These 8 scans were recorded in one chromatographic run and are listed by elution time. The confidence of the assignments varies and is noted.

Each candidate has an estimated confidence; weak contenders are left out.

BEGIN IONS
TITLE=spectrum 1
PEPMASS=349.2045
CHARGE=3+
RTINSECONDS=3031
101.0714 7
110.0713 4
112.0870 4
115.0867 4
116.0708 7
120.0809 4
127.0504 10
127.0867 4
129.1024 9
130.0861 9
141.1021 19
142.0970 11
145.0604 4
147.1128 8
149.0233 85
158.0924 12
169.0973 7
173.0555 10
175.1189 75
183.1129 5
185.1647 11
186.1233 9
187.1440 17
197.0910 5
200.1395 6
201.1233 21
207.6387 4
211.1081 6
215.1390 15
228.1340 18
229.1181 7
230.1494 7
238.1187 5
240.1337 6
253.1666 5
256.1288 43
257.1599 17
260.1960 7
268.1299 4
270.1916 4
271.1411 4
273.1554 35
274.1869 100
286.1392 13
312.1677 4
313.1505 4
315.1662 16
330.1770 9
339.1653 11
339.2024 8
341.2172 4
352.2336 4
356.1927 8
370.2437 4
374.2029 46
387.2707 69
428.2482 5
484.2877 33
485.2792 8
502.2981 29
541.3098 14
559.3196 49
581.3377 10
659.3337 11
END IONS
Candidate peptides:
#1 [+57.0215]-SKTLGDLVR | 0.85
#2 SK[+57.0215]TLGDLVR | 0.05
The doubt is over which residue is modified.
Ion assignments, taking the likeliest candidate:
  112.0870 imm. R-NH3
  145.0604 b1+
  158.0924 y1-NH3+
  173.0555 int. GD
  175.1189 y1+
  187.1440 int. TL-CO
  201.1233 int. DL-CO
  215.1390 int. TL
  229.1181 int. DL
  230.1494 int. KT
  256.1288 b2-NH3+
  257.1599 y2-NH3+
  273.1554 b2+
  274.1869 y2+
  286.1392 int. LGD
  356.1927 b3-H2O+
  370.2437 y3-NH3+
  374.2029 b3+
  387.2707 y3+
  484.2877 y4-H2O+
  502.2981 y4+
  541.3098 y5-H2O+
  559.3196 y5+
  659.3337 b6+

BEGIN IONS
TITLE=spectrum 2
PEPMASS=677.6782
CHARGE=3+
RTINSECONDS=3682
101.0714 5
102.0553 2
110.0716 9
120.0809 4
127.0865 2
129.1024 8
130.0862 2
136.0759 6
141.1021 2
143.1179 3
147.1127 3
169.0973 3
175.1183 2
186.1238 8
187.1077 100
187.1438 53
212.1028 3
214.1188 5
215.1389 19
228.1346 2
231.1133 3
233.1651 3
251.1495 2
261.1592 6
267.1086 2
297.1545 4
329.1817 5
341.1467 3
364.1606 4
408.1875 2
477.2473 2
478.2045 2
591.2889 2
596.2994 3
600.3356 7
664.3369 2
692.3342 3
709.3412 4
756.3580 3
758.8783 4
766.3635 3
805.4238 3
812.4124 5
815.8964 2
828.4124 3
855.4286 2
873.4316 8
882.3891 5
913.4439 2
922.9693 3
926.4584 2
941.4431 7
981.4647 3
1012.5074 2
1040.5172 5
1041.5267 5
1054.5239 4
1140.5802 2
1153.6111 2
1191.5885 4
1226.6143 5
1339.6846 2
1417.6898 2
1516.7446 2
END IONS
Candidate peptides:
#1 TLNPEHLGQGGVQREEVPA | 0.90
Ion assignments:
  101.0714 imm. Q
  102.0553 imm. E
  110.0716 imm. H
  169.0973 y2-H2O+
  187.1077 y2+
  187.1438 a2+
  212.1028 int. NP
  214.1188 int. GGV
  215.1389 b2+
  228.1346 int. LN
  251.1495 int. HL
  267.1086 int. EH
  329.1817 b3+
  341.1467 int. NPE
  364.1606 int. PEH
  477.2473 int. PEHL
  478.2045 int. NPEH
  664.3369 a6+
  692.3342 b6+
  805.4238 b7+
  828.4124 y7+
  873.4316 b16++
  922.9693 b17++
  1041.5267 y10+
  1226.6143 y12+
  1339.6846 y13+

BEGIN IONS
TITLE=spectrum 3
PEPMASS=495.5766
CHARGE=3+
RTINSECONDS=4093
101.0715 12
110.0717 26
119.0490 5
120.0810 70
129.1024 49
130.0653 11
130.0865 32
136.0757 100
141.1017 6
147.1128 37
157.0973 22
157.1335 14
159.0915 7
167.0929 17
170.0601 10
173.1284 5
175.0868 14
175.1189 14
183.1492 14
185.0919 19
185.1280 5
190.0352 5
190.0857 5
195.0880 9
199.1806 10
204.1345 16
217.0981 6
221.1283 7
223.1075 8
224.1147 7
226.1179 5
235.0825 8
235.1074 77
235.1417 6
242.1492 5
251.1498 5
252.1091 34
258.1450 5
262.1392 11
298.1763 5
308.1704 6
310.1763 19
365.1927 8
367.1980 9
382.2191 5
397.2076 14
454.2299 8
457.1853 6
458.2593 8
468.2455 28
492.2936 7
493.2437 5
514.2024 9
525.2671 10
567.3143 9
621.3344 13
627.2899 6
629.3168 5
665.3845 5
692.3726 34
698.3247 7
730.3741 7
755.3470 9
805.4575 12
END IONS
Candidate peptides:
#1 [+57.0215]-DFGHIQYVASYK | 0.40
#2 DFGH[+57.0215]IQYVASYK | 0.25
#3 D[+57.0215]FGHIQYVASYK | 0.10
The doubt is over which residue is modified.
Ion assignments, taking the likeliest candidate:
  101.0715 imm. Q
  110.0717 imm. H
  120.0810 imm. F
  129.1024 y1-H2O+
  130.0865 y1-NH3+
  136.0757 imm. Y
  147.1128 y1+
  258.1450 int. VAS
  308.1704 int. GHI
  310.1763 y2+
  397.2076 y3+
  468.2455 y4+
  514.2024 b4+
  567.3143 y5+
  627.2899 b5+
  730.3741 y6+
  755.3470 b6+

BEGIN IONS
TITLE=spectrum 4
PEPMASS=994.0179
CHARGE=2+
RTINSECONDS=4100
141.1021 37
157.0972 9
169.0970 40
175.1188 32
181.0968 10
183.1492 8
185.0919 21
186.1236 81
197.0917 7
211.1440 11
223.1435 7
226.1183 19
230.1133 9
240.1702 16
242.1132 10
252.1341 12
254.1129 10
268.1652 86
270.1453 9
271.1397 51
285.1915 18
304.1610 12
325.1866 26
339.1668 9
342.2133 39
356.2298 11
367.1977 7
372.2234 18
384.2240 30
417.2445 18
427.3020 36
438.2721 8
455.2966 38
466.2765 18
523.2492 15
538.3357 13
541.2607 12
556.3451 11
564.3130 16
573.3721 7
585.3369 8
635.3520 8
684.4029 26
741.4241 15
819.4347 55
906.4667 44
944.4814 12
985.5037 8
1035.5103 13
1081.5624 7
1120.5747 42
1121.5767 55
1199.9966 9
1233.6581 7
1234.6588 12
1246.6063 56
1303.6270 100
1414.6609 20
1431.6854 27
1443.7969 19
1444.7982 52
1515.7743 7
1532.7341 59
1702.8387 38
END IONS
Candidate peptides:
#1 [+57.0215]-VKGITQGPNESPSAFLER | 0.65
#2 VK[+57.0215]GITQGPNESPSAFLER | 0.05
The doubt is over which residue is modified.
Ion assignments, taking the likeliest candidate:
  157.0972 b1+
  175.1188 y1+
  185.0919 int. SP
  186.1236 int. KG
  230.1133 int. TQ
  268.1652 b2-NH3+
  285.1915 b2+
  304.1610 y2+
  325.1866 b3-NH3+
  342.2133 b3+
  417.2445 y3+
  427.3020 a4+
  438.2721 b4-NH3+
  455.2966 b4+
  538.3357 b5-H2O+
  556.3451 b5+
  564.3130 y4+
  635.3520 y5+
  684.4029 b6+
  741.4241 b7+
  819.4347 y7+
  906.4667 y8+
  985.5037 precursor-NH3++
  1035.5103 y9+
  1081.5624 b10+
  1246.6063 y11+
  1303.6270 y12+
  1414.6609 y13-NH3+
  1431.6854 y13+
  1532.7341 y14+
  1702.8387 y16+

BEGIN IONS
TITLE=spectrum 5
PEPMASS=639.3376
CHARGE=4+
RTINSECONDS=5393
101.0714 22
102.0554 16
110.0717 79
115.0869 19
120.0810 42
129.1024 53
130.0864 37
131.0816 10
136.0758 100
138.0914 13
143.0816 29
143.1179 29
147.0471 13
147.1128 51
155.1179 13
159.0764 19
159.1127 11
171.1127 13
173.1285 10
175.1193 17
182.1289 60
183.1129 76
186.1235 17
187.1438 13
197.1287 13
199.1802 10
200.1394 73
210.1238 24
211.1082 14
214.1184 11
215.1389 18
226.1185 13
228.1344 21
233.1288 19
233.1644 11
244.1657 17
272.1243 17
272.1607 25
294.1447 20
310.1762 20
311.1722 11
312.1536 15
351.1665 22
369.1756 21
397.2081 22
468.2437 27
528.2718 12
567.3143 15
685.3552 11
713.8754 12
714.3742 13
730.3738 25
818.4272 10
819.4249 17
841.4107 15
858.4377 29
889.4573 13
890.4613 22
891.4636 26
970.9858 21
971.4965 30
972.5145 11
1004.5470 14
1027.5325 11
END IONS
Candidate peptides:
#1 QVTGIITQGARDFGHIQYVASYK as its M+2 isotope | 0.90
Ion assignments:
  101.0714 a1+
  110.0717 imm. H
  120.0810 imm. F
  129.1024 y1-H2O+
  130.0864 y1-NH3+
  131.0816 int. TG-CO
  136.0758 imm. Y
  143.1179 int. GI-CO
  147.1128 y1+
  159.0764 int. TG
  171.1127 int. GI
  187.1438 int. IT-CO
  197.1287 int. IT-H2O
  200.1394 a2+
  210.1238 b2-H2O+
  211.1082 b2-NH3+
  215.1389 int. IT
  228.1344 b2+
  272.1607 int. TGI
  310.1762 y2+
  311.1722 b3-H2O+
  312.1536 b3-NH3+
  369.1756 b4-NH3+
  397.2081 y3+
  468.2437 y4+
  567.3143 y5+
  685.3552 y18+++
  713.8754 b14-H2O++
  714.3742 b14-NH3++
  730.3738 y6+
  841.4107 y7-NH3+
  858.4377 y7+
  970.9858 y17++
  1027.5325 y18++

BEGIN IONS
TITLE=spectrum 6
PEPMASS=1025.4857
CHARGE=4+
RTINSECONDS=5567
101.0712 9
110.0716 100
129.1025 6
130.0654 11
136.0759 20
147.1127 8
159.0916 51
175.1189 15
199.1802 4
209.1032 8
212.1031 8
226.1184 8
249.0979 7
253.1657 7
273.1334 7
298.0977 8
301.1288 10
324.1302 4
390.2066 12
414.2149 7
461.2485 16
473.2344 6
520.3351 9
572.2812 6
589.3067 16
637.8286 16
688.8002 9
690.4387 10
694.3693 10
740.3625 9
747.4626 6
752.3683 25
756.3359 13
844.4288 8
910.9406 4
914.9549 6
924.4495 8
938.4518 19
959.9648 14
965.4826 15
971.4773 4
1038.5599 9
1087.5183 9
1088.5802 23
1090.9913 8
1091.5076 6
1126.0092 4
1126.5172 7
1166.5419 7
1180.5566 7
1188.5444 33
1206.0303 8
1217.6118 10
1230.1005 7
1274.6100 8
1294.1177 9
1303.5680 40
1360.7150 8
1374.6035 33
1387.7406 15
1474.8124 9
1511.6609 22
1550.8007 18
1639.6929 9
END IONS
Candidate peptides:
#1 LRLHGLGPEDEGIYHC[+57.0215]APSAWVQHADYSWYQAGSAR as its M+1 isotope | 0.98
Ion assignments:
  101.0712 imm. Q
  110.0716 imm. H
  136.0759 imm. Y
  159.0916 imm. W
  175.1189 y1+
  209.1032 int. HA
  253.1657 b2-NH3+
  273.1334 int. YH-CO
  298.0977 int. HC[+57.0215]
  301.1288 int. YH
  324.1302 int. HAD
  390.2066 y4+
  414.2149 int. IYH
  461.2485 y5+
  520.3351 b4+
  572.2812 y6-NH3+
  589.3067 y6+
  637.8286 b12++
  690.4387 b6+
  694.3693 b13++
  747.4626 b7+
  752.3683 y7+
  756.3359 y13++
  844.4288 b15++
  924.4495 b16++
  938.4518 y8+
  959.9648 b17++
  1087.5183 b20++
  1088.5802 b10+
  1126.0092 y20++
  1126.5172 y20++ iso1
  1180.5566 b21++
  1188.5444 y10+
  1206.0303 y21++
  1217.6118 b11+
  1230.1005 b22++
  1294.1177 b23++
  1303.5680 y11+
  1374.6035 y12+
  1387.7406 b13+
  1511.6609 y13+
  1550.8007 b14+

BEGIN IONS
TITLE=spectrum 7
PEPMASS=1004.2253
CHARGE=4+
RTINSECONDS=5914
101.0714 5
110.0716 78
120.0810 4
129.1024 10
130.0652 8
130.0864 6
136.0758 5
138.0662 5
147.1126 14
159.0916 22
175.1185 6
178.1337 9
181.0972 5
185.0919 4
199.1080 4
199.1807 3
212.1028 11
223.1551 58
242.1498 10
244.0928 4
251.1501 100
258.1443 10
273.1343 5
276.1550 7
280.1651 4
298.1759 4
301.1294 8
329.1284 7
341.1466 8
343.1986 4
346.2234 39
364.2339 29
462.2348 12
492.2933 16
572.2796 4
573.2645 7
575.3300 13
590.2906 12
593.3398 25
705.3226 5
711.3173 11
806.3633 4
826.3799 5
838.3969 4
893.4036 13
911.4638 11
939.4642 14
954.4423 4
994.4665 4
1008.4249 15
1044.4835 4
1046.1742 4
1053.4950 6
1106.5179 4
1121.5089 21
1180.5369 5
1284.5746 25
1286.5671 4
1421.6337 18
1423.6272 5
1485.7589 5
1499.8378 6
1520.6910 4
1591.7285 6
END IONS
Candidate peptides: not identified

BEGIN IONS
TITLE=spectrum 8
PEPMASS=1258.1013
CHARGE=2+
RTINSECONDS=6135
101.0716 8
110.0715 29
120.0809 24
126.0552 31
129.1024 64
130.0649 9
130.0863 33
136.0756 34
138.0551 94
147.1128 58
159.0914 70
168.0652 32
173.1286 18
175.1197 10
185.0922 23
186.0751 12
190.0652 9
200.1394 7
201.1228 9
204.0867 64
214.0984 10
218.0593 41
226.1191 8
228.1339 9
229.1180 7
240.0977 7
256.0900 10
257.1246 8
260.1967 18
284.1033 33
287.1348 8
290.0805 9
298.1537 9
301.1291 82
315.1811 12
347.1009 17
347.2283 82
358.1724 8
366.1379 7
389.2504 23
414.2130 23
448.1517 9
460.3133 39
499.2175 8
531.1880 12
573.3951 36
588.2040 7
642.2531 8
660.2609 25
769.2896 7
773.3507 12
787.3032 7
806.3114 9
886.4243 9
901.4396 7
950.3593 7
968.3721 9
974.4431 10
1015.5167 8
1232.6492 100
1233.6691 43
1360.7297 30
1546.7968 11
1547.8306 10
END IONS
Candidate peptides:
#1 GC[+57.0215]ETTGQAYWKPSSSWDLISLK as its M+1 isotope | 0.99
Ion assignments:
  101.0716 imm. Q
  129.1024 y1-H2O+
  130.0863 y1-NH3+
  136.0756 imm. Y
  147.1128 y1+
  159.0914 imm. W
  173.1286 int. IS-CO
  185.0922 int. PS
  190.0652 a2+
  201.1228 int. IS
  218.0593 b2+
  229.1180 int. DL
  257.1246 int. GQA
  260.1967 y2+
  287.1348 int. TGQ
  290.0805 int. C[+57.0215]E
  315.1811 int. WK
  347.1009 b3+
  347.2283 y3+
  358.1724 int. TGQA
  448.1517 b4+
  460.3133 y4+
  531.1880 b5-H2O+
  573.3951 y5+
  588.2040 b6-H2O+
  660.2609 int. PSSSWD
  787.3032 b8-H2O+
  950.3593 b9-H2O+
  968.3721 b9+
  1232.6492 y11+
  1360.7297 y12+

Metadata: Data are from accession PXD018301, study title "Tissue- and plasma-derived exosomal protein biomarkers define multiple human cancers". The study's record names Homo sapiens and Mus musculus. Experimental condition: strain: Pan02 (pancreatic cancer cell line); material: exosomes from cell culture supernatant; extract: sequential ultracentrifugation, tryptic digest. Proteins were digested with trypsin. Spectra were acquired by HCD fragmentation.